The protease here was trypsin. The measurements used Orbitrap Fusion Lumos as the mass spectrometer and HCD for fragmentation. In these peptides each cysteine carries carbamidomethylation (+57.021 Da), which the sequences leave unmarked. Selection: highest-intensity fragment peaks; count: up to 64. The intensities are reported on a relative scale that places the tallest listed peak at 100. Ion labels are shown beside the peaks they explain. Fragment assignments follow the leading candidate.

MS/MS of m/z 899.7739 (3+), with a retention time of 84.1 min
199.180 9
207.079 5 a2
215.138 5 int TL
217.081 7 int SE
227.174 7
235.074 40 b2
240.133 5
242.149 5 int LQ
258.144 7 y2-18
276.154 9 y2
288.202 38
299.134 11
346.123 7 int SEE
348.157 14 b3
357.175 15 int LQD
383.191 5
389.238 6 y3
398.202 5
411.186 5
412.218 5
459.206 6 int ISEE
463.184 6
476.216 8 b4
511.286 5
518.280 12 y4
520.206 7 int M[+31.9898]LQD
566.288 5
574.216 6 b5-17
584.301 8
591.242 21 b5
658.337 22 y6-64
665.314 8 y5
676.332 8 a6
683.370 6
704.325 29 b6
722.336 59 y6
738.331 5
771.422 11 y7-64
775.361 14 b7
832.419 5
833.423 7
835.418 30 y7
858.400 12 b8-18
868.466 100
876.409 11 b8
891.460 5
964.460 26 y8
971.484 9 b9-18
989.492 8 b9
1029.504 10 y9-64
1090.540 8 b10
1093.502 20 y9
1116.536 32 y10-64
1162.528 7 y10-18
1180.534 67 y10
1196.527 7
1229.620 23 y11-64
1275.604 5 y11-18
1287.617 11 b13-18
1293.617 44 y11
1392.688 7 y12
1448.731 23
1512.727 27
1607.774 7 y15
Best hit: AM[+31.9898]LQDIATLTGGTVISEEIGM[+15.9949]ELEK (strong)
Precursor error: -5.1 ppm; Explained intensity: 69%; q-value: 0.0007; Measured neutral mass: 2696.300 Da; Order taken from the database: A1-M2, G11-T13, E24-K25